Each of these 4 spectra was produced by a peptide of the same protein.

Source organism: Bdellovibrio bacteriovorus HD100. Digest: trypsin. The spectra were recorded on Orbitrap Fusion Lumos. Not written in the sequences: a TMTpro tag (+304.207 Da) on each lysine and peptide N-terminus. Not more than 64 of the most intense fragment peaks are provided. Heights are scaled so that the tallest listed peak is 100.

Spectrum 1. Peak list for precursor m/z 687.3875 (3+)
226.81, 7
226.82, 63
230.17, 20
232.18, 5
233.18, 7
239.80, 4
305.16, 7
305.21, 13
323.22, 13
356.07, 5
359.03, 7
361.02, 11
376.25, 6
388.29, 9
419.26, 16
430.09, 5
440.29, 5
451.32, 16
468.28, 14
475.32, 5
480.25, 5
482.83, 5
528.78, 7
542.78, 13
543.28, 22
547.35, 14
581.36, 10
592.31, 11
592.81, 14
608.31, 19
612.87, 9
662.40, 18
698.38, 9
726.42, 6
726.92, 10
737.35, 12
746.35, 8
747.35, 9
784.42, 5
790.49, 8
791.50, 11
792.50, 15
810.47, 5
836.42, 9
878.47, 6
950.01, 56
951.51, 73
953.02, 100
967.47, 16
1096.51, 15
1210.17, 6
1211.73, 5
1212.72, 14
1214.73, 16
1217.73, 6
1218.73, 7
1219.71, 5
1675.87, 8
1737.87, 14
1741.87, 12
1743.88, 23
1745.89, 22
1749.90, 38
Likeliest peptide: NLKEMVEQGTFR 0.99
Peaks accounted for:
ion	m/z
y4	480.25
y5	608.31
y6	737.35
y7	836.42
y8	967.47
y9	1096.51
b1	419.26
b3++	482.83
b4++	547.35
b5++	612.87
b6++	662.40
b7++	726.92
y2-NH3	305.16
b9-H2O++	810.47
whole tag	305.21

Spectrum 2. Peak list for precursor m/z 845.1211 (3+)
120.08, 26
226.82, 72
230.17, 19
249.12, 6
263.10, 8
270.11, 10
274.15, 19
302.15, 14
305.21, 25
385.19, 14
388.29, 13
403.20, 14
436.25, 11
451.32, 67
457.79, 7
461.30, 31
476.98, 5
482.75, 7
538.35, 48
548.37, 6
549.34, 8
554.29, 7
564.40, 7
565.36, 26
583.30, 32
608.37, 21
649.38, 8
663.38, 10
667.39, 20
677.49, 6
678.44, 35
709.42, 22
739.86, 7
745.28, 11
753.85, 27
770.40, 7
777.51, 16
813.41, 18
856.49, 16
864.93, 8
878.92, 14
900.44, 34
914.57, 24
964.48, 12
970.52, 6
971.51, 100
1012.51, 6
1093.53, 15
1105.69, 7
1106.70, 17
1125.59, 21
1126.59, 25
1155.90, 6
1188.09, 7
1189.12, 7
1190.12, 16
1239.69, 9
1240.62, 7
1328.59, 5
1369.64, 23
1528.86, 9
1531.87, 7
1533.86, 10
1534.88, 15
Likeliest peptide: MINWDEFEHIHVINK 0.99
Peaks accounted for:
ion	m/z
y1	451.32
y2	565.36
y3	678.44
y4	777.51
y5	914.57
y5++	457.79
b1	436.25
b2	549.34
b3	663.38
b5	964.48
b6	1093.53
b8	1369.64
b9++	753.85
b11++	878.92
immonium F	120.08
whole tag	305.21

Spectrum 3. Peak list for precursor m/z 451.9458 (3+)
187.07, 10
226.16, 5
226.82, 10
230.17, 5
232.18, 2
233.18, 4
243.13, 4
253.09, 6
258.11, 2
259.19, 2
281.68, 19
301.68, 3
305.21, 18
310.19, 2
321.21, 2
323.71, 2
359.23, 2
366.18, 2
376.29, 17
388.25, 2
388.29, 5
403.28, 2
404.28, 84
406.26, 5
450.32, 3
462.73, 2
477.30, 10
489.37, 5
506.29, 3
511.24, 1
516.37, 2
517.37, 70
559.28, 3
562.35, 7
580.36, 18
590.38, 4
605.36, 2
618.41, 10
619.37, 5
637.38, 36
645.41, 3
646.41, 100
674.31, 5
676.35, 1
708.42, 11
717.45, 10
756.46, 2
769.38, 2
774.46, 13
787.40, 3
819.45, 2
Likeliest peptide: VLEAGEK 0.99
Peaks accounted for:
ion	m/z
y1++	226.16
y2	580.36
y3	637.38
y4	708.42
b1	404.28
b2	517.37
b3	646.41
b4	717.45
b5	774.46
y2-H2O	562.35
y2-H2O++	281.68
y3-H2O	619.37
y3-H2O++	310.19
y5-H2O	819.45
b5-H2O	756.46
a1	376.29
a2	489.37
a3	618.41
int GE	187.07
int LE	243.13
int EAG	258.11
whole tag	305.21

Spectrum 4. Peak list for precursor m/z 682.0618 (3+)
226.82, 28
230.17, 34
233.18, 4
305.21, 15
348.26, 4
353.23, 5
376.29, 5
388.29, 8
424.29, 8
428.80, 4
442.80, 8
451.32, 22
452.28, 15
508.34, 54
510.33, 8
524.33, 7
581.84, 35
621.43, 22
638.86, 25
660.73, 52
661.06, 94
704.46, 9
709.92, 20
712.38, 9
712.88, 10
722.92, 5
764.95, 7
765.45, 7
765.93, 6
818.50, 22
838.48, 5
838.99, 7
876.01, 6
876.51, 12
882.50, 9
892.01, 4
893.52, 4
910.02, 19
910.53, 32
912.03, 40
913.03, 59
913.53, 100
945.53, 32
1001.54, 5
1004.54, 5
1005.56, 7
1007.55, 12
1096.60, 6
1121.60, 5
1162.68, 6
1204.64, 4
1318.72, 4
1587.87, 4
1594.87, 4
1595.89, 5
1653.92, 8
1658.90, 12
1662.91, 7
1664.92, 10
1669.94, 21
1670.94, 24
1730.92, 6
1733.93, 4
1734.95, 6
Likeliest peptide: FKYDNM(ox)IGK 0.99
Peaks accounted for:
ion	m/z
y1	451.32
y2	508.34
y3	621.43
y5	882.50
b1	452.28
b2++	442.80
b3++	524.33
b4	1162.68
b4++	581.84
b5++	638.86
b6++	712.38
y4-CH4SO	704.46
y5-CH4SO	818.50
y7-CH4SO	1096.60
a1	424.29
p-CH4SO+++	660.73
whole tag	305.21
p-CH4SO+++ M+1	661.06
b6++ M+1	712.88

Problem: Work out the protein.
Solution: Nitrogen fixation specific regulatory protein NifA (nifA, Q6MRD2).

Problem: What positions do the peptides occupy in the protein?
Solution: MINWDEFEHIHVINK (18-32), FKYDNMIGK (213-221), NLKEMVEQGTFR (361-372), VLEAGEK (464-470).

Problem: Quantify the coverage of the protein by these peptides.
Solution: The peptides include 43 of the 535 residues of the protein (8%).